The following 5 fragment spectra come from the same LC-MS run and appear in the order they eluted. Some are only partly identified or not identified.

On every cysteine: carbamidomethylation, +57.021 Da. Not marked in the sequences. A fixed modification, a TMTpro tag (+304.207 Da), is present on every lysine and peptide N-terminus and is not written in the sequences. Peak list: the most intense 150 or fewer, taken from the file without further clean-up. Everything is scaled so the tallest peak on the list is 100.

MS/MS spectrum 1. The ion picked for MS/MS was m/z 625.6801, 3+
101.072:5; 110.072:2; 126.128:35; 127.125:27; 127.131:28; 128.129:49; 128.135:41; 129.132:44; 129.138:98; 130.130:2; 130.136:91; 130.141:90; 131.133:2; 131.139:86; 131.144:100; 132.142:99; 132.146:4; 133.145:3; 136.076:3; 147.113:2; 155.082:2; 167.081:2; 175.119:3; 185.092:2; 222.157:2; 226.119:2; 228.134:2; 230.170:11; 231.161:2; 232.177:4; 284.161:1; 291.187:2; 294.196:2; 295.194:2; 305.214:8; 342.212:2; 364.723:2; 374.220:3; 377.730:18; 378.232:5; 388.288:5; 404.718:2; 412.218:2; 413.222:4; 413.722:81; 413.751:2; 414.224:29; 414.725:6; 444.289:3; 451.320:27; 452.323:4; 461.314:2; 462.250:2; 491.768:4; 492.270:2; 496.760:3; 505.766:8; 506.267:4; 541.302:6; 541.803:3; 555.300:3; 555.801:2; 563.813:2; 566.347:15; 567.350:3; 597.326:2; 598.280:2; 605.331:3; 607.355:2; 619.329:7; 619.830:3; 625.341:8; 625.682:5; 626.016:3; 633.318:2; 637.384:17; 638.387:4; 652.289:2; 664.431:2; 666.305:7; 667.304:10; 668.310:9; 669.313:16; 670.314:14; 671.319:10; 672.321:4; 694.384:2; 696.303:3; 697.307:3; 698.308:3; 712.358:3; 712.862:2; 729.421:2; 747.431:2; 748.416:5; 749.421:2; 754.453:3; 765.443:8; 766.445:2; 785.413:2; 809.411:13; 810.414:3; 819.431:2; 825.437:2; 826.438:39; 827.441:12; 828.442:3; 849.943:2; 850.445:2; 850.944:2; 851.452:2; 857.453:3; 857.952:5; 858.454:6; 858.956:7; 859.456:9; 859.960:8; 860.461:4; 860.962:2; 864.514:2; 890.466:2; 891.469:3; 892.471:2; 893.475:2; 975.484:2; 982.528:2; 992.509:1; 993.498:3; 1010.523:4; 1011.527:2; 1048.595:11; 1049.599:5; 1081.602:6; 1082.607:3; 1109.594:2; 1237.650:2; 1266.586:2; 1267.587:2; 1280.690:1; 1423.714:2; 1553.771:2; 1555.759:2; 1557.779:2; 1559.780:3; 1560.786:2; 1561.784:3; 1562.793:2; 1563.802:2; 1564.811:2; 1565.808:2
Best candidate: RYSDPSVQADK selected as M+1, almost certain
Theoretical neutral mass: 1873.0191 Da
Residues the ladder does not order: Y2-D4
Assignments: 101.072 imm. Q, 126.128 reporter, 127.125 reporter, 127.131 reporter, 128.129 reporter, 128.135 reporter, 129.132 reporter, 129.138 reporter, 130.130 reporter, 130.136 reporter, 130.141 reporter, 131.133 reporter, 131.139 reporter, 131.144 reporter, 132.142 reporter, 132.146 reporter, 133.145 reporter, 136.076 imm. Y, 167.081 int(PS-H2O), 185.092 int(PS), 228.134 int(VQ), 231.161 b1 2+, 284.161 int(PSV), 305.214 whole tag, 374.220 y4-H2O 2+, 404.718 b4-H2O 2+, 412.218 int(PSVQ), 413.722 b4 2+, 414.224 b4 2+ isotope, 414.725 b4 2+ 2nd isotope, 451.320 y1, 452.323 y1 isotope, 461.314 b1, 462.250 b5 2+, 496.760 b6-H2O 2+, 505.766 b6 2+, 506.267 b6 2+ isotope, 555.300 b7 2+, 555.801 b7 2+ isotope, 566.347 y2, 567.350 y2 isotope, 598.280 int(PSVQAD), 607.355 b2-NH3, 619.329 b8 2+, 619.830 b8 2+ isotope, 637.384 y3, 638.387 y3 isotope, 694.384 b3-NH3, 712.358 b10 2+, 712.862 b10 2+ isotope, 747.431 y4-H2O, 748.416 y4-NH3, 749.421 y4-NH3 isotope, 765.443 y4, 766.445 y4 isotope, 809.411 b4-NH3, 810.414 b4-NH3 isotope, 826.438 b4, 827.441 b4 isotope, 828.442 b4 2nd isotope, 864.514 y5, 982.528 a6, 992.509 b6-H2O, 993.498 b6-NH3, 1010.523 b6, 1011.527 b6 isotope, 1048.595 y7, 1049.599 y7 isotope, 1081.602 a7, 1082.607 a7 isotope, 1109.594 b7, 1237.650 b8, 1423.714 b10

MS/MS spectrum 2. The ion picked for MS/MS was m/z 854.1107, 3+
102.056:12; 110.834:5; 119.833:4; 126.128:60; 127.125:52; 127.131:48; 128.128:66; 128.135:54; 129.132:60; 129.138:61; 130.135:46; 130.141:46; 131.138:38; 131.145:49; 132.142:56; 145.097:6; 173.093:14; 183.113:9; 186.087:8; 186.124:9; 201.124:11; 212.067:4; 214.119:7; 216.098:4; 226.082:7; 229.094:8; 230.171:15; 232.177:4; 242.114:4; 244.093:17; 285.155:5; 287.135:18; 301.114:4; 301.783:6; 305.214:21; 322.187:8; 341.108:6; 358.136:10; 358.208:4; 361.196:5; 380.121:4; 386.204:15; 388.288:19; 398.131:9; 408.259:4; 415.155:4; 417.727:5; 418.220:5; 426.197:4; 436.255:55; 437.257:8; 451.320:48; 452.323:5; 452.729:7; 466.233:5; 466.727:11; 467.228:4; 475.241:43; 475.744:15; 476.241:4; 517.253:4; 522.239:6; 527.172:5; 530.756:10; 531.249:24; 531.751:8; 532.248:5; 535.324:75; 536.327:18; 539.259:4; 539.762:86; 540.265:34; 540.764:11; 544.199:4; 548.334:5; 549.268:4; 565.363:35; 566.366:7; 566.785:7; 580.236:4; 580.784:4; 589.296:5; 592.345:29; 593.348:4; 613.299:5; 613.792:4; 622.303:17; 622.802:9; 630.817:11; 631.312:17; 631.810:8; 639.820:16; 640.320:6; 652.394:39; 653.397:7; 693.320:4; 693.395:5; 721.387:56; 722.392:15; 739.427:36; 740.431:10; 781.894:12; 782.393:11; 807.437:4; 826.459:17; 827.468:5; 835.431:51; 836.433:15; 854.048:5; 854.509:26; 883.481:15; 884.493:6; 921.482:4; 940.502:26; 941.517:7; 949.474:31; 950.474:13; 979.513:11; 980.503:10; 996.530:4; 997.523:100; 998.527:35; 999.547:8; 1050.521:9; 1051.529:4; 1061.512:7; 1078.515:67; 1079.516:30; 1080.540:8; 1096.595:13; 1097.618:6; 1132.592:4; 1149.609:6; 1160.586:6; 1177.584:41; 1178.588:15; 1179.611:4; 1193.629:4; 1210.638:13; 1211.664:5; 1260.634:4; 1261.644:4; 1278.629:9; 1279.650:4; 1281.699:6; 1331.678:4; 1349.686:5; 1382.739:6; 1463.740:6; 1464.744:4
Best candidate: MVGENNEVTANVGGGSSSNK selected as M+1, almost certain
Theoretical neutral mass: 2558.2892 Da
Species: Arabidopsis thaliana
Residues the ladder does not order: none
Assignments: 102.056 imm. E, 126.128 reporter, 127.125 reporter, 127.131 reporter, 128.128 reporter, 128.135 reporter, 129.132 reporter, 129.138 reporter, 130.135 reporter, 130.141 reporter, 131.138 reporter, 131.145 reporter, 132.142 reporter, 145.097 int(TA-CO), 173.093 int(TA), 183.113 int(VT-H2O), 186.087 int(AN), 186.124 int(NV-CO), 201.124 int(VT), 214.119 int(NV), 216.098 int(EN-CO), 226.082 int(EN-H2O), 229.094 int(NN), 244.093 int(EN), 285.155 int(ANV), 287.135 int(TAN), 301.114 int(GEN), 305.214 whole tag, 358.136 int(ENN), 386.204 int(VTAN), 408.259 a1, 415.155 int(GENN), 436.255 b1, 437.257 b1 isotope, 451.320 y1, 452.323 y1 isotope, 535.324 b2, 536.327 b2 isotope, 548.334 y2-NH3, 565.363 y2, 566.366 y2 isotope, 592.345 b3, 593.348 b3 isotope, 652.394 y3, 653.397 y3 isotope, 693.395 a4, 721.387 b4, 722.392 b4 isotope, 739.427 y4, 740.431 y4 isotope, 807.437 a5, 826.459 y5, 827.468 y5 isotope, 835.431 b5, 836.433 b5 isotope, 883.481 y6, 921.482 a6, 940.502 y7, 949.474 b6, 950.474 b6 isotope, 979.513 y8-H2O, 980.503 y8-NH3, 997.523 y8, 998.527 y8 isotope, 1050.521 a7, 1051.529 a7 isotope, 1078.515 b7, 1079.516 b7 isotope, 1096.595 y9, 1177.584 b8, 1178.588 b8 isotope, 1210.638 y10, 1278.629 b9

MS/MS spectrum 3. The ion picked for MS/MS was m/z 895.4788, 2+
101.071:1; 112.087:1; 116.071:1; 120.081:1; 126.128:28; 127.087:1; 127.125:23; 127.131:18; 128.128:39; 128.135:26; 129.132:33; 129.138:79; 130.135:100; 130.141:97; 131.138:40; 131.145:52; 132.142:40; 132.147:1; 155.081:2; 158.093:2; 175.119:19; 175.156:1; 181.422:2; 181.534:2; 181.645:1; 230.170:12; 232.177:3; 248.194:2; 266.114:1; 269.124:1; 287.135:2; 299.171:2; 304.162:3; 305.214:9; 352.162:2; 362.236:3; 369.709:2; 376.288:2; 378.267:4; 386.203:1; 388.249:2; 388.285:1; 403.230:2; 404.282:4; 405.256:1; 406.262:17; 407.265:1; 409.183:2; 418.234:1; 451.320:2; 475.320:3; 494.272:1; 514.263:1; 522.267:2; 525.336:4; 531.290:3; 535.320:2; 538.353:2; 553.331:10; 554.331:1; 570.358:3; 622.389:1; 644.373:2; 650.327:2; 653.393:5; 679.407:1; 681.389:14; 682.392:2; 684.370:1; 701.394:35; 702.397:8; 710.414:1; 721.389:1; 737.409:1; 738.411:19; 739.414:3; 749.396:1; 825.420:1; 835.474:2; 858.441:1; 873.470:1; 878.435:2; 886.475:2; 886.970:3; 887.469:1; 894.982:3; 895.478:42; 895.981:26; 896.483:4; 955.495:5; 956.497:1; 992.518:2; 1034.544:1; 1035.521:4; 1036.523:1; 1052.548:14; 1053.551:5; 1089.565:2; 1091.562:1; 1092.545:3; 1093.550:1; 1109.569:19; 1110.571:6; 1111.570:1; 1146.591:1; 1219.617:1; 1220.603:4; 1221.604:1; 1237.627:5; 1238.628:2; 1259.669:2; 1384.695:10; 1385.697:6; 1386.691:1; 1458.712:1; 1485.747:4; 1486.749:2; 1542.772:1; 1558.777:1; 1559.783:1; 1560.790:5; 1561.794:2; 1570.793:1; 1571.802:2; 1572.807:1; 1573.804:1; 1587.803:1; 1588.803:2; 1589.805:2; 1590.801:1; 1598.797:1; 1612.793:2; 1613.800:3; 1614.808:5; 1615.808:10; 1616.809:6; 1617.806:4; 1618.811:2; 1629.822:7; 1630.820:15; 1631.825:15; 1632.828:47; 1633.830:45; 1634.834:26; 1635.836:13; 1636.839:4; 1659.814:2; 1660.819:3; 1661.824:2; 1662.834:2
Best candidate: unknown

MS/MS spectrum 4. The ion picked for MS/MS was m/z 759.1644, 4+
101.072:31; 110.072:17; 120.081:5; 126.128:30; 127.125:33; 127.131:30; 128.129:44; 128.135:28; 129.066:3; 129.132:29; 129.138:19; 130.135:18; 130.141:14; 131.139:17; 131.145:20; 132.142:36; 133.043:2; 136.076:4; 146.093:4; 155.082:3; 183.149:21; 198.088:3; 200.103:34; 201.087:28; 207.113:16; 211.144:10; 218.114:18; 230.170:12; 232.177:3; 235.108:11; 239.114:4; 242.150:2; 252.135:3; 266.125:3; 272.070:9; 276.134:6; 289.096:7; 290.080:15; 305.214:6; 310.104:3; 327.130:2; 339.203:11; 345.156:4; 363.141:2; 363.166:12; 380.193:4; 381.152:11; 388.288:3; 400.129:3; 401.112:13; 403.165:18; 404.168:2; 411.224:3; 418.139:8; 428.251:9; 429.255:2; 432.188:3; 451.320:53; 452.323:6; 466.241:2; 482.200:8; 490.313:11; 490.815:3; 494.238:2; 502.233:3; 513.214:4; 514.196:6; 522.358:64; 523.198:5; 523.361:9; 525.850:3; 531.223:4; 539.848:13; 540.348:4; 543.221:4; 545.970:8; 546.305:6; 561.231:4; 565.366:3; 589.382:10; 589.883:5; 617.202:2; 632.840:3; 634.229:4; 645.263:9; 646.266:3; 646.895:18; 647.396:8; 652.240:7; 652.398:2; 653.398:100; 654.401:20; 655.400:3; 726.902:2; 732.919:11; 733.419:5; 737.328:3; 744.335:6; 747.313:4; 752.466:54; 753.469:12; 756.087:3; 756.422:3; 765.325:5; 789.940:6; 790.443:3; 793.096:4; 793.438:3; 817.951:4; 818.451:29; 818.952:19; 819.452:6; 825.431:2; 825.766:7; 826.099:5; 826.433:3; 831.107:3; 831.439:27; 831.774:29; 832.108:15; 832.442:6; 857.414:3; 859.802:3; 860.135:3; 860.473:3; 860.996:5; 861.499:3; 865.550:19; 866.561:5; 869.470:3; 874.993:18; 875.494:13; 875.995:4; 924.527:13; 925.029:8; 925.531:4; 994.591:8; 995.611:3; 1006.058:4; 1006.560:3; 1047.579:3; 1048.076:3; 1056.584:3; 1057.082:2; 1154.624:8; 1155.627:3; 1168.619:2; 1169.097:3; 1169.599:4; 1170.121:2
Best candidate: GKGQVVDGDNGIVYTHQDIPIQA selected as M+1, almost certain
Theoretical neutral mass: 3031.6224 Da
Residues the ladder does not order: G1-Q4, G8-D9, H16-Q17, P20-I21, Q22-A23
Assignments: 101.072 imm. Q, 110.072 imm. H, 126.128 reporter, 127.125 reporter, 127.131 reporter, 128.129 reporter, 128.135 reporter, 129.132 reporter, 129.138 reporter, 130.135 reporter, 130.141 reporter, 131.139 reporter, 131.145 reporter, 132.142 reporter, 136.076 imm. Y, 200.103 y2-H2O, 201.087 y2-NH3, 218.114 y2, 305.214 whole tag, 339.203 int(PIQ), 381.152 int(HQD), 411.224 y4-NH3, 428.251 y4, 429.255 y4 isotope, 482.200 int(THQD), 490.313 b4 2+, 490.815 b4 2+ isotope, 494.238 int(HQDI), 539.848 b5 2+, 540.348 b5 2+ isotope, 589.382 b6 2+, 589.883 b6 2+ isotope, 646.895 b7 2+, 647.396 b7 2+ isotope, 732.919 b9 2+, 733.419 b9 2+ isotope, 789.940 b10 2+, 790.443 b10 2+ isotope, 793.096 b17 3+, 793.438 b17 3+ isotope, 818.451 b11 2+, 818.952 b11 2+ isotope, 819.452 b11 2+ 2nd isotope, 831.439 b18 3+, 831.774 b18 3+ isotope, 832.108 b18 3+ 2nd isotope, 832.442 b18 3+ 3rd isotope, 874.993 b12 2+, 875.494 b12 2+ isotope, 875.995 b12 2+ 2nd isotope, 924.527 b13 2+, 925.029 b13 2+ isotope, 925.531 b13 2+ 2nd isotope, 1006.058 b14 2+, 1006.560 b14 2+ isotope, 1047.579 b15-H2O 2+, 1048.076 b15-H2O 2+ isotope, 1056.584 b15 2+, 1057.082 b15 2+ isotope

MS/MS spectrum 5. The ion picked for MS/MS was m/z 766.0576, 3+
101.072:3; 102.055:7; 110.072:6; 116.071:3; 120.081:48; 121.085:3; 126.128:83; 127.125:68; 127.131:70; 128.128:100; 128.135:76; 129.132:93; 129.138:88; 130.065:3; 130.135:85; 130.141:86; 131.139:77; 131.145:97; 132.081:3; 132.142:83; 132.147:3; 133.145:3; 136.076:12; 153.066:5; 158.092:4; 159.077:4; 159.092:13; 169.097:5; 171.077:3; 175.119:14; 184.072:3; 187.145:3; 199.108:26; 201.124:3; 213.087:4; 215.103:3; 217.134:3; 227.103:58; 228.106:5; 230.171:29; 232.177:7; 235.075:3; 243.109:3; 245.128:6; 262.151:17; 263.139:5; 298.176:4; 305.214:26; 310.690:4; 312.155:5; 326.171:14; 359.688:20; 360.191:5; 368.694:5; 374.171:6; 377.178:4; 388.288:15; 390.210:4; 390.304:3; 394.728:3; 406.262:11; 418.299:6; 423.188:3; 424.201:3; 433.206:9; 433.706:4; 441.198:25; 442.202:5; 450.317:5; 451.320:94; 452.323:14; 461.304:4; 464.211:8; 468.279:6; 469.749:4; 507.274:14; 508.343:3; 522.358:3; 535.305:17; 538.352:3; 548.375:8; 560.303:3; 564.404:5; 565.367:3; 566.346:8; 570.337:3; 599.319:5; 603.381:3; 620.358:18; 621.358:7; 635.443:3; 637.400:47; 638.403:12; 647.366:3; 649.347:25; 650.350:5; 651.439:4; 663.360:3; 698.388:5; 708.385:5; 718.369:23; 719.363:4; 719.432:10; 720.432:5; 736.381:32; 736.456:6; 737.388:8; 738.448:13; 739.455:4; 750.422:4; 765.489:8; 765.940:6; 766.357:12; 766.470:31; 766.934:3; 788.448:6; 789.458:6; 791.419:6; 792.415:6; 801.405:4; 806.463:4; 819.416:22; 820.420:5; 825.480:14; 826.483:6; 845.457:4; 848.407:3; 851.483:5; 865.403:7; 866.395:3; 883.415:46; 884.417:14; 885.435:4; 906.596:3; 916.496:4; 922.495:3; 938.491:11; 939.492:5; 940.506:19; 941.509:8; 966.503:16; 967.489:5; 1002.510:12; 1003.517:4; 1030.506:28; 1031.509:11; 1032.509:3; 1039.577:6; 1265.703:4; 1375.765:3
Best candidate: TENSM(ox)FPEVDSTWK selected as M+1, almost certain
Theoretical neutral mass: 2294.1386 Da
Residues the ladder does not order: F6-E8
Assignments: 102.055 imm. E, 120.081 imm. F, 121.085 imm. F isotope, 126.128 reporter, 127.125 reporter, 127.131 reporter, 128.128 reporter, 128.135 reporter, 129.132 reporter, 129.138 reporter, 130.135 reporter, 130.141 reporter, 131.139 reporter, 131.145 reporter, 132.142 reporter, 132.147 reporter, 133.145 reporter, 159.092 imm. W, 305.214 whole tag, 310.690 y2-NH3 2+, 326.171 int(PEV), 374.171 int(FPE), 406.262 b1, 441.198 int(PEVD), 442.202 int(PEVD) isotope, 451.320 y1, 452.323 y1 isotope, 535.305 b2, 637.400 y2, 638.403 y2 isotope, 649.347 b3, 650.350 b3 isotope, 708.385 a4, 718.369 b4-H2O, 720.432 y3-H2O, 736.381 b4, 737.388 b4 isotope, 738.448 y3, 739.455 y3 isotope, 819.416 b5-CH4SO, 820.420 b5-CH4SO isotope, 825.480 y4, 826.483 y4 isotope, 865.403 b5-H2O, 866.395 b5-NH3, 883.415 b5, 884.417 b5 isotope, 922.495 y5-H2O, 940.506 y5, 941.509 y5 isotope, 1039.577 y6

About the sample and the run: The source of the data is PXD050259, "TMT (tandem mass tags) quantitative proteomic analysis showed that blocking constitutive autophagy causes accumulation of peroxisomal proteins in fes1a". The biological source of the sample is Arabidopsis thaliana. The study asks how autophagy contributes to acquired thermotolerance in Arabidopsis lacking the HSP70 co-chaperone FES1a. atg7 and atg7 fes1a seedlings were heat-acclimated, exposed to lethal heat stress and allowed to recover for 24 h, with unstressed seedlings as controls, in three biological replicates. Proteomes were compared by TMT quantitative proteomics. The sample: material: seedlings; medium: MS solid medium. Cleavage enzyme: trypsin. Instrument: Q Exactive HF; fragmentation: HCD.